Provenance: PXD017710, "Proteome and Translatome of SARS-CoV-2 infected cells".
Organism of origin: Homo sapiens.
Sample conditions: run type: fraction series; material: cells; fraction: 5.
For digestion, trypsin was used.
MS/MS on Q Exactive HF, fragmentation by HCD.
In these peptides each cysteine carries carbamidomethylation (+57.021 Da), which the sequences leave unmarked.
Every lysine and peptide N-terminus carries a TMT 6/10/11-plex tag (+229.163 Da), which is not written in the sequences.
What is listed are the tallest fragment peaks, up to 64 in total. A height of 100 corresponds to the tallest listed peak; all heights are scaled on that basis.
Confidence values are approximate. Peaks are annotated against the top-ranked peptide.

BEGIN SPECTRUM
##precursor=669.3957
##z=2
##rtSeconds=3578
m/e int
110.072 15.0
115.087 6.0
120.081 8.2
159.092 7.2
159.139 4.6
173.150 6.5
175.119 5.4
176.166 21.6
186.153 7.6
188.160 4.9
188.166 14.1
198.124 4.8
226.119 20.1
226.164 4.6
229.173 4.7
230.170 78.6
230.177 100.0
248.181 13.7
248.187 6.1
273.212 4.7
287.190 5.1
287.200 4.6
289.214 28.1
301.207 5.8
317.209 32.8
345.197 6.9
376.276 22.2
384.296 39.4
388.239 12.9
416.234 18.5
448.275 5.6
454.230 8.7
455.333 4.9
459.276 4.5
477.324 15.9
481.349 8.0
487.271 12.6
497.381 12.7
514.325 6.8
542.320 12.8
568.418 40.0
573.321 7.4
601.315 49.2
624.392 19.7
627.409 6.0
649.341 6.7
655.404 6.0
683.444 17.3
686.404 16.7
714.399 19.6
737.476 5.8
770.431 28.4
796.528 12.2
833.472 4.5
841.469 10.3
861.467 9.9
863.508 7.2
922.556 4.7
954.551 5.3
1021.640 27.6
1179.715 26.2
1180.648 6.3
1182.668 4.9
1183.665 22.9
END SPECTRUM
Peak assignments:
120.081  imm(F)
230.170  intact tag
287.190  b1
376.276  y1
388.239  a2
416.234  b2
459.276  a3
477.324  y2
487.271  b3
573.321  a4
601.315  b4
624.392  y3
686.404  a5
714.399  b5
737.476  y4
833.472  a6
861.467  b6
922.556  y6
Match: GEANIFTK, 0.99
Modifications: only the fixed ones
Precursor error: +0.9 ppm
Intensity explained: 33%
Cleavages seen: 7 of 7
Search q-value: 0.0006
Source protein: Serine/threonine-protein kinase RIO2 (RIOK2, Q9BVS4)
Residues: 524-531
Neutral mass: 1336.777 Da
Order taken from the database: none